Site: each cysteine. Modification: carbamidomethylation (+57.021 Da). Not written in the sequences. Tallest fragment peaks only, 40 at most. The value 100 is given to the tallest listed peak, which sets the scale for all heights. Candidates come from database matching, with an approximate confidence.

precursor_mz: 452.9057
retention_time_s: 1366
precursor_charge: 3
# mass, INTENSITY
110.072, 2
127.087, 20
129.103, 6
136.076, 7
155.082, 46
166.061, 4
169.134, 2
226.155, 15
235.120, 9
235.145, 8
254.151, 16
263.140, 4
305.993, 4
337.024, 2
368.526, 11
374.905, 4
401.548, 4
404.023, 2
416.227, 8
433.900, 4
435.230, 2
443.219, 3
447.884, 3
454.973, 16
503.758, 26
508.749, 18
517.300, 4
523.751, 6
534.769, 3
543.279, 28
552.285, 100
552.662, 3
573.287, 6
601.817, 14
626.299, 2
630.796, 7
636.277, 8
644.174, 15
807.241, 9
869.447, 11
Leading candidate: GPVPHGSAHLQEK, fairly high, 90%
Molecular formula: C59H93N19O18 | Error: +0.5 ppm | Explained intensity: 69% | Backbone bonds with an ion: 6 of 12 | Source protein: PiggyBac transposable element-derived protein 1 (PGBD1, Q96JS3) | Species: Homo sapiens
Marked peaks: 552.285 y10^2; 155.082 b2; 543.279 y10-H2O^2; 503.758 y9^2; 127.087 a2; 254.151 b3; 226.155 a3; 601.817 y11^2; 368.526 y10^3; 869.447 y8; 235.120 int. PH; 129.103 y1-H2O; 433.900 y12^3; 401.548 y11^3; 517.300 y4; 110.072 Imm-H; 435.230 y8^2

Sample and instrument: In terms of species, the sample is from Homo sapiens. For these spectra the fragmentation method was HCD.